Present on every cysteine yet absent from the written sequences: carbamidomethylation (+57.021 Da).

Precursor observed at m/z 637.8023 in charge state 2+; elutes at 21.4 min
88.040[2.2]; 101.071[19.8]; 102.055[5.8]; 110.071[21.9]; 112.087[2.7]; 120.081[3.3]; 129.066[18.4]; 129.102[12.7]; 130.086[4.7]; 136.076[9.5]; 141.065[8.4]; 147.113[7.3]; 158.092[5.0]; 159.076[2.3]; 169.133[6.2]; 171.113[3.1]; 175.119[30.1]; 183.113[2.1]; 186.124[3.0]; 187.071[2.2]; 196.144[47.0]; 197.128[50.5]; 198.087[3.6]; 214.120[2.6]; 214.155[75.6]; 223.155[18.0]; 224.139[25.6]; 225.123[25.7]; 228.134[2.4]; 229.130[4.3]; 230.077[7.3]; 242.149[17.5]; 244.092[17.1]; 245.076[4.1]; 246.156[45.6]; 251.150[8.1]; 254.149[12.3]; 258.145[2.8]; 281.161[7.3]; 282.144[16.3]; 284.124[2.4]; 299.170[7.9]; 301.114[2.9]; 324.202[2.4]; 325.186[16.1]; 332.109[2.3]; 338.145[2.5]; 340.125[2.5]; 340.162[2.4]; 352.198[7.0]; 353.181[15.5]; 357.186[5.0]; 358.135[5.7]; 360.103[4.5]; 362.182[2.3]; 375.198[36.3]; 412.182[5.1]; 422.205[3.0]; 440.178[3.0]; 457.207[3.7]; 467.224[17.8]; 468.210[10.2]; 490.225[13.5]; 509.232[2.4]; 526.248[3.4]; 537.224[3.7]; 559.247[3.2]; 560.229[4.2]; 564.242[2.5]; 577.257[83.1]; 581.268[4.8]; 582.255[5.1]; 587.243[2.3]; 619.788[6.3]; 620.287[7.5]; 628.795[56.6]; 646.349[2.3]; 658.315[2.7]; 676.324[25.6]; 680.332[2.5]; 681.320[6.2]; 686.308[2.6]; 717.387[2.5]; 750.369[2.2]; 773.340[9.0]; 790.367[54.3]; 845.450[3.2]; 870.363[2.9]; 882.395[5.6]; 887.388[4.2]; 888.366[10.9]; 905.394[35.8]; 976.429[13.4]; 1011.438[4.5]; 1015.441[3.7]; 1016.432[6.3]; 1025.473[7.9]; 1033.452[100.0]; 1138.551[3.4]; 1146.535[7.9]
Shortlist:
#1 QLGADNVSDEAR	99%
Formula: C50H83N17O22
Calculated mass: 1273.5899 Da
Precursor error: +0.1 ppm
Explained intensity: 74%
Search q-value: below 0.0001
Protein match: Plastid lipid-associated protein/fibrillin conserved domain-containing protein (PTTT1_LOCUS11711, A0A8J9S553)
Protein's organism: Phaeodactylum tricornutum
Measured neutral mass: 1273.590 Da
Residues whose order the peaks leave open: none
Interpreted peaks: {"88.040": "immonium D", "101.071": "a1", "102.055": "immonium E", "112.087": "immonium R-NH3", "129.066": "int(GA)", "158.092": "y1-NH3", "159.076": "int(AD-CO)", "171.113": "int(LG)", "175.119": "y1", "186.124": "int(NV-CO)", "187.071": "int(AD)", "214.120": "int(NV)", "214.155": "a2", "224.139": "b2-H2O", "225.123": "b2-NH3", "229.130": "y2-NH3", "230.077": "int(DN)", "242.149": "b2", "244.092": "int(GAD)", "245.076": "int(DE)", "246.156": "y2", "281.161": "b3-H2O", "282.144": "b3-NH3", "299.170": "b3", "301.114": "int(ADN)", "332.109": "int(SDE)", "352.198": "b4-H2O", "353.181": "b4-NH3", "357.186": "y3-H2O", "358.135": "int(GADN)", "375.198": "y3", "467.224": "b5-H2O", "468.210": "b5-NH3", "490.225": "y4", "559.247": "y5-H2O", "560.229": "y5-NH3", "577.257": "y5", "581.268": "b6-H2O", "582.255": "b6-NH3", "628.795": "precursor-H2O 2+", "658.315": "y6-H2O", "676.324": "y6", "680.332": "b7-H2O", "681.320": "b7-NH3", "773.340": "y7-NH3", "790.367": "y7", "882.395": "b9-H2O", "887.388": "y8-H2O", "888.366": "y8-NH3", "905.394": "y8", "976.429": "y9", "1011.438": "b10-H2O", "1015.441": "y10-H2O", "1016.432": "y10-NH3", "1033.452": "y10", "1146.535": "y11"}

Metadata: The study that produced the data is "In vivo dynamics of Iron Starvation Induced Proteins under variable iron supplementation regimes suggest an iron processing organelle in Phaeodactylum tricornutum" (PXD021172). Sampled organism(s): Phaeodactylum tricornutum. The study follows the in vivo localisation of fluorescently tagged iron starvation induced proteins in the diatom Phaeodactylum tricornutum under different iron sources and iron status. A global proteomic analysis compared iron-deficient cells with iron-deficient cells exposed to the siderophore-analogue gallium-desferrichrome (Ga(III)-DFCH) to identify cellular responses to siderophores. Experimental condition: material: cells. The digesting enzyme was trypsin. MS used: Q Exactive Plus.